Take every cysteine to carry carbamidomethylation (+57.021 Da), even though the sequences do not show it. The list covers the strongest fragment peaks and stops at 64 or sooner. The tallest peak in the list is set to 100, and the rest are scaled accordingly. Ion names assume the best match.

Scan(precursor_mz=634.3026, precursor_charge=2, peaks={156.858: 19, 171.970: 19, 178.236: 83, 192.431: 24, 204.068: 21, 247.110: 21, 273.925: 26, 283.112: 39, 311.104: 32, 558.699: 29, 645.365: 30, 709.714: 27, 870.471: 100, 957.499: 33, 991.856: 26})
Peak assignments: 870.471 is y7 | 957.499 is y8 | 311.104 is b2 | 283.112 is a2
Candidate: M(+15.99)YSPEQQQIK 0.60

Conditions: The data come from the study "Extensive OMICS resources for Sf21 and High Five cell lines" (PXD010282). Species in the dataset: Spodoptera frugiperda and Trichoplusia ni. The digestion used trypsin. These are deconvoluted peaks, so an ion of higher charge, the precursor included, can appear at its 1+ m/z.